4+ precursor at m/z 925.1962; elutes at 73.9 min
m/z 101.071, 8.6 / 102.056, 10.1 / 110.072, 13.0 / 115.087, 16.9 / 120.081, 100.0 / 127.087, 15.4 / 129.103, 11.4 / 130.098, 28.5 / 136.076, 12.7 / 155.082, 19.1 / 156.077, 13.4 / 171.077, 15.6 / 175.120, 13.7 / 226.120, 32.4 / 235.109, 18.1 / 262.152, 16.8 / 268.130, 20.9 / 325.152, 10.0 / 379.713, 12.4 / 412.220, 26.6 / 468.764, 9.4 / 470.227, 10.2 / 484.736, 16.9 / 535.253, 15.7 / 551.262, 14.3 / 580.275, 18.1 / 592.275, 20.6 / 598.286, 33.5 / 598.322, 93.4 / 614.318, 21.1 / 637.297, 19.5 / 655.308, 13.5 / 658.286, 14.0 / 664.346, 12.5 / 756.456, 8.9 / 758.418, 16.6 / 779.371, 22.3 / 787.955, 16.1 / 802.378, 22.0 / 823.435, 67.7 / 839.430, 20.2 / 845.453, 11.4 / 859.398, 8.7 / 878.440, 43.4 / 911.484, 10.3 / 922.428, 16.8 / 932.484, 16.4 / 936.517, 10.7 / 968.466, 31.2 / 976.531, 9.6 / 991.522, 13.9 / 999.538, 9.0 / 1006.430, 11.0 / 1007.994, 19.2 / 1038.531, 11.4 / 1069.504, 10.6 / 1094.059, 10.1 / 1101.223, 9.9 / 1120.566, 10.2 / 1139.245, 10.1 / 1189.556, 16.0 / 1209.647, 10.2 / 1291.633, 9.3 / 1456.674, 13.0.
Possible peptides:
  TGDAGPVGPP[Oxidation]GP[Oxidation]PGP[Oxidation]PGPP[Oxidation]GPPSGGFDFSFLPQPPQEK (speculative, 10%)
  TGDAGPVGP[Oxidation]PGPP[Oxidation]GP[Oxidation]PGPP[Oxidation]GPPSGGFDFSFLPQPPQEK (speculative, 10%)
  TGDAGPVGP[Oxidation]PGP[Oxidation]PGPP[Oxidation]GPP[Oxidation]GPPSGGFDFSFLPQPPQEK (speculative, 10%)
Measured neutral mass: 3696.756 Da
Peak assignments, taking the likeliest candidate:
101.07 immonium Q
102.06 immonium E
120.08 immonium F
129.10 y1-H2O
226.12 internal AGP
268.13 internal GPP[Oxidation]
325.15 internal GPP[Oxidation]G
412.22 y7 2+
468.76 y8 2+
535.25 internal PP[Oxidation]GP[Oxidation]PG
580.28 b7-H2O
598.29 b7
598.32 y5
637.30 b8-H2O
655.31 b8
823.44 y7
922.43 b11
936.52 y8
1007.99 y19-NH3 2+
1189.56 b14
1456.67 b17

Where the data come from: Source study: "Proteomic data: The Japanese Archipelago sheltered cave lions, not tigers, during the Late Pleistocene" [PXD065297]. Recorded for this sample: organism: Panthera leo; material: bone; setting: modern museum specimen; extract: ammonium bicarbonate extraction, trypsin digestion. The proteins underwent trypsin digestion. Acquisition details: instrument Orbitrap Exploris 480, fragmentation HCD.